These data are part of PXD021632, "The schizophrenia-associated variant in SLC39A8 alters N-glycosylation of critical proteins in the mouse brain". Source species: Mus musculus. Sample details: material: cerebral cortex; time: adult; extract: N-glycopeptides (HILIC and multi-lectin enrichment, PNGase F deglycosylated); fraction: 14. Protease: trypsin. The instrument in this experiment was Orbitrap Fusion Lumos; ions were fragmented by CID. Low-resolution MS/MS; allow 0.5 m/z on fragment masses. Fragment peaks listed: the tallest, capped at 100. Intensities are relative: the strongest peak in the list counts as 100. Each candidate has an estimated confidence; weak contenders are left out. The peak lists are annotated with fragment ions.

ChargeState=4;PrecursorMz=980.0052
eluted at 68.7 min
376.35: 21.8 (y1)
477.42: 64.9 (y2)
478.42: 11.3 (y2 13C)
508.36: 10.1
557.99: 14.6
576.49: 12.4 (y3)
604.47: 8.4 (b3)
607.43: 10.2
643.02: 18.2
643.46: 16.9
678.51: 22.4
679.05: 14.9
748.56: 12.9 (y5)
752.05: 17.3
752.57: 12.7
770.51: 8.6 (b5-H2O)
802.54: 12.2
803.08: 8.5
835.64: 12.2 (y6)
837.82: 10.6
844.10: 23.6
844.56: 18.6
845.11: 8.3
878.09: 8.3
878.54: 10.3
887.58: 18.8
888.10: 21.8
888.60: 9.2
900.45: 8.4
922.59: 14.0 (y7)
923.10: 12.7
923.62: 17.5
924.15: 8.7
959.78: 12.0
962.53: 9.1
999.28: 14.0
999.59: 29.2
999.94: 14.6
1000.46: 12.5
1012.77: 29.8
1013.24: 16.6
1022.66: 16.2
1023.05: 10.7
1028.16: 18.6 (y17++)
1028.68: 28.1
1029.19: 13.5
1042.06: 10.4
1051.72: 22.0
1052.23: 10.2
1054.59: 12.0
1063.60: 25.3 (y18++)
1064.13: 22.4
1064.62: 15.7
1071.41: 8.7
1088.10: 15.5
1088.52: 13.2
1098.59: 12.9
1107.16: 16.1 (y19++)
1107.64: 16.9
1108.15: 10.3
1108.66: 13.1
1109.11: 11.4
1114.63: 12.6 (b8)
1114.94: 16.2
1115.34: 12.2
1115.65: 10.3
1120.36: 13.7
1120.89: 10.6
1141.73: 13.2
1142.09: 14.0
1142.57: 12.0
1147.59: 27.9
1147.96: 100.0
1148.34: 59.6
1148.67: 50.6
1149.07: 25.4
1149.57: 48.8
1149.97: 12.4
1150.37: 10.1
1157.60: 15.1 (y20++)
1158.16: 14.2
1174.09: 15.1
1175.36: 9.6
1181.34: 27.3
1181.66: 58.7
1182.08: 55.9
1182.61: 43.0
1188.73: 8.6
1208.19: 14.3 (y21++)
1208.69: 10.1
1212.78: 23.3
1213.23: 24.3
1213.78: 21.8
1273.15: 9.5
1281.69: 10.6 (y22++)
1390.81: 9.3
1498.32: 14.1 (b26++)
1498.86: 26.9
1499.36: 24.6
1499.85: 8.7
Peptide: (+229.16)-NLFPSNLVVAAFTTSATDYTVVTHN(+0.98)TSSGN(+0.98)VTK(+229.16)
Certainty: very low
Observed mass: 3915.992 Da